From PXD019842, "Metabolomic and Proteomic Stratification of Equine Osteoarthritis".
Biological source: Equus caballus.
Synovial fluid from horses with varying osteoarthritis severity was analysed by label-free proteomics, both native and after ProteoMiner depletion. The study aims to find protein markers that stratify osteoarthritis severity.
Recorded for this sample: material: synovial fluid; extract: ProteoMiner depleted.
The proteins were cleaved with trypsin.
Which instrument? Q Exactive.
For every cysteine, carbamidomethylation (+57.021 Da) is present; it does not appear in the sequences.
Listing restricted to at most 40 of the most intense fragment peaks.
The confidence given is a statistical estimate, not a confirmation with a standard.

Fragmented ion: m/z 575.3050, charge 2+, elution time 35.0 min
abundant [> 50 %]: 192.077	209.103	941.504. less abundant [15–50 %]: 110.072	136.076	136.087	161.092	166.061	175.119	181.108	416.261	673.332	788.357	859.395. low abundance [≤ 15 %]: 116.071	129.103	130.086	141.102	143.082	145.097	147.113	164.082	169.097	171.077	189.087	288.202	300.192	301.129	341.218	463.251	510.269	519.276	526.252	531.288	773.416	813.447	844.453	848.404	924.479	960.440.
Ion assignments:
416.261 y3 +LRQ
531.288 y4 +D
773.416 y6 +LE
844.453 y7 +A
941.504 y8 +P
209.103 b2 +AH
924.479 y8-17
181.108 a2
141.102 int. PA-28
169.097 int. PA
526.252 int. PALED
110.072 imm(H)
Shortlist:
#1 AHPALEDLRQ (0.99)
Modifications: none
Calculated monoisotopic mass: 1148.5938 Da
Precursor error: +1.4 ppm
Explained intensity: 46%
Bonds covered: 5 of 9
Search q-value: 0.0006
Protein match: Apolipoprotein A-I (APOA1, A0A9L0RR06)
Protein positions: 215-224
Measured neutral mass: 1148.595 Da
Peptide ends: one end was not made by the enzyme
Residues whose order the peaks leave open: A1-H2, L5-E6, L8-Q10